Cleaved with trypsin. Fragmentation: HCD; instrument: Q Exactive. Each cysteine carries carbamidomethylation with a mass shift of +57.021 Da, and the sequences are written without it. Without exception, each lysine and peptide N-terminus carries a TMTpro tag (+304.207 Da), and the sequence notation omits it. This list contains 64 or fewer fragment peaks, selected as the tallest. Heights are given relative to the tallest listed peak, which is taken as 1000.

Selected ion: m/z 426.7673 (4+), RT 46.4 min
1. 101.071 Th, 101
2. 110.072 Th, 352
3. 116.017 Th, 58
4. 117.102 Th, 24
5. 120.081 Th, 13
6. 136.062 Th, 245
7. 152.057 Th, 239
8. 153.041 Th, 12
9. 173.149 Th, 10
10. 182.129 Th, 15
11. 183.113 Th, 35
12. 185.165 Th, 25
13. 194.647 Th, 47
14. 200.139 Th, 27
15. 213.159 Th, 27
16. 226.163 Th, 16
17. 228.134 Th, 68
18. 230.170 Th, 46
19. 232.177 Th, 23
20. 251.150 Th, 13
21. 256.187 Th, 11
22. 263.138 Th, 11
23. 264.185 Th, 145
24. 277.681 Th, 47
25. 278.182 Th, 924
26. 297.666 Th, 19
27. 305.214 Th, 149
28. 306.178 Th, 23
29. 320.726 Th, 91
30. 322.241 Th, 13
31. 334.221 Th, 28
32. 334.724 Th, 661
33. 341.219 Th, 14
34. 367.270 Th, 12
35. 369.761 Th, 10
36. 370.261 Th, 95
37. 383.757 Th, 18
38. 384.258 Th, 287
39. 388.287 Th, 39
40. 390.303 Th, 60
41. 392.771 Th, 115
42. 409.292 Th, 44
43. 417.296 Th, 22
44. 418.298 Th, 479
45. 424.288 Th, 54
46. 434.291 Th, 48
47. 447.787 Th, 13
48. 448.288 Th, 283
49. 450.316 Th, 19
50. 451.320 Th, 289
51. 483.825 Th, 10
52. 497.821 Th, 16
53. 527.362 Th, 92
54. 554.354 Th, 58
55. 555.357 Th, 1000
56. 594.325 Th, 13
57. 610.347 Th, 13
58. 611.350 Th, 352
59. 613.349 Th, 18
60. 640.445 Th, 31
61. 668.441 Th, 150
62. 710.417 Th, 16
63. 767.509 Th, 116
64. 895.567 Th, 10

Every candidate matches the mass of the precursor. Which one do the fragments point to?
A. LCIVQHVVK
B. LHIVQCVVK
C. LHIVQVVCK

The answer is LHIVQVVCK, option C. Matched ions (b and y): 3 for A, 11 for B and 15 for C.

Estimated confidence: 99%
Matched peaks:
101.071: imm Q
110.072: imm H
185.165: internal IV-CO
200.139: internal VQ-CO
213.159: internal IV
226.163: y1++
228.134: internal VQ
251.150: internal HI
278.182: b2++
297.666: y2-NH3++
305.214: cleaved tag
306.178: y2++
334.724: b3++
341.219: internal IVQ
384.258: b4++
390.303: a1+
418.298: b1+
434.291: y1-NH3+
448.288: b5++
451.320: y1+
497.821: b6++
527.362: a2+
555.357: b2+
594.325: y2-NH3+
611.350: y2+
640.445: a3+
668.441: b3+
710.417: y3+
767.509: b4+
895.567: b5+